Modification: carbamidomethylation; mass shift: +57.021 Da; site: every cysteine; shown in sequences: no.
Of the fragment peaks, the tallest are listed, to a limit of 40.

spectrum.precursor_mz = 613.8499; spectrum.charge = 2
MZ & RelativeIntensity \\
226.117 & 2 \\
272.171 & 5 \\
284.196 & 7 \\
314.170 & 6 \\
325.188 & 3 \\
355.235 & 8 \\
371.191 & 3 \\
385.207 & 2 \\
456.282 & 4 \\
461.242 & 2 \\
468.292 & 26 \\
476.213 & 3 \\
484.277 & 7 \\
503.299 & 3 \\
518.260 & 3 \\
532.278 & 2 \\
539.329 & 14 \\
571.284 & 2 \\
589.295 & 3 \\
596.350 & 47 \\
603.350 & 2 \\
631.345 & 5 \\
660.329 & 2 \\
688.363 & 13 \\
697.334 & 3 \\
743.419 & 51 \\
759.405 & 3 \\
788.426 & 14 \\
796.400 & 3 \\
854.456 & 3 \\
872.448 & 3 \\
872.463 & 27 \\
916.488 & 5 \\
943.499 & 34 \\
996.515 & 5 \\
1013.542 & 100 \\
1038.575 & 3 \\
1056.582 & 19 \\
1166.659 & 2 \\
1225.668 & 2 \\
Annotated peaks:
  272.171 y2 +PR
  468.292 y4 +PV
  539.329 y5 +A
  596.350 y6 +G
  743.419 y7 +F
  872.463 y8 +E
  943.499 y9 +A
  1056.582 y10 +L
  284.196 b3 +AVL
  355.235 b4 +A
  484.277 b5 +E
  631.345 b6 +F
  688.363 b7 +G
  759.405 b8 +A
  854.456 y8-H2O
  1038.575 y10-H2O
  456.282 a5
  603.350 a6
  226.117 int GAP
  314.170 int LAE
  325.188 int GAPV
  461.242 int LAEF
Peptide matches:
* AVLAEFGAPVPR (confidence 0.99)
Chemical formula: C57H91N15O15
Theoretical neutral mass: 1225.6819 Da
Error: +2.7 ppm
Share of listed intensity explained: 64%
Backbone bonds with an ion: 8 of 11
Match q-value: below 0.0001
Species: Caulobacter vibrioides
Neutral mass: 1225.685 Da
Probably mixed in: VIPQVGEWVAK (2+, m/z 613.35): y4 503.299, y7 788.426, y8 916.488, y9 1013.542

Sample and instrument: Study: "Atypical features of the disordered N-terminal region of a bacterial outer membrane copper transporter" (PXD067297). The sample originates from Caulobacter vibrioides NA1000. The sample: strain: NA1000; medium: PYE. The protease used was trypsin. Tandem mass spectra were obtained on timsTOF Pro.